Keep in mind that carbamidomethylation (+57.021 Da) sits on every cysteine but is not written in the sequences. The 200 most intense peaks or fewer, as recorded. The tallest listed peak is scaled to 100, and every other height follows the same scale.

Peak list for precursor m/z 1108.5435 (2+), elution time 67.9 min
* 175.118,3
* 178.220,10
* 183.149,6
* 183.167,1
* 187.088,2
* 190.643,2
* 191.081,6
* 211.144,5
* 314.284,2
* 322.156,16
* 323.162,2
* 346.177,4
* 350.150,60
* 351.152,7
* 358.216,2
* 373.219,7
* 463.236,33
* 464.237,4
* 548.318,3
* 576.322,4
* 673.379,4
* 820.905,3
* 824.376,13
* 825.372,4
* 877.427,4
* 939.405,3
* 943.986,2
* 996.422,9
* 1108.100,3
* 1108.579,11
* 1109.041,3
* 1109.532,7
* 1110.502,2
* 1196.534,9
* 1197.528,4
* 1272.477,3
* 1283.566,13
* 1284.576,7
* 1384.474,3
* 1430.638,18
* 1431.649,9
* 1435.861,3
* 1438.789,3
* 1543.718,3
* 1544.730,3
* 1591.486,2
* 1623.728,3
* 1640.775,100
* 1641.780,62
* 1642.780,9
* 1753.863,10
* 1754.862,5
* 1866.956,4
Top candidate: YWLLPIFSSLGDGCSFPTR
P(correct): 0.99
Mods: only the fixed ones | Calculated mass: 2215.0772 Da | Error: -2.1 ppm | Matched intensity: 87% | Bond coverage: 12 of 18 | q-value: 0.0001 | Source protein: Palmitoyltransferase ZDHHC20 (ZDHHC20, Q5W0Z9) | Order not fixed by the main ion series: Y1-W2, S9-L10, G13-F16, P17-T18
What each peak is:
  175.118 y1
  183.149 int. LP-CO
  211.144 int. LP
  322.156 a2
  323.162 a2 13C
  346.177 int. FPT
  350.150 b2
  351.152 b2 13C
  358.216 int. PIF
  373.219 y3
  463.236 b3
  464.237 b3 13C
  576.322 b4
  673.379 b5
  820.905 y15^2
  824.376 y7
  825.372 y7 13C
  877.427 y16^2
  939.405 y8
  996.422 y9
  1196.534 y11
  1197.528 y11 13C
  1283.566 y12
  1284.576 y12 13C
  1430.638 y13
  1431.649 y13 13C
  1543.718 y14
  1544.730 y14 13C
  1623.728 y15-NH3
  1640.775 y15
  1641.780 y15 13C
  1642.780 y15 13C2
  1753.863 y16
  1754.862 y16 13C
  1866.956 y17

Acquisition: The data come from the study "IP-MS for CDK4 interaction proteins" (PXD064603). The origin of the sample is Homo sapiens. Experimental condition: strain: HEK-293T; material: cells; genotype: Flag empty vector; treatment: anti-Flag immunoprecipitation; time: 48 h after transfection; extract: Flag M2-agarose pull-down, SDS-PAGE. Protease for the digest: trypsin. The instrument was Orbitrap Fusion Lumos, and the fragmentation method was HCD.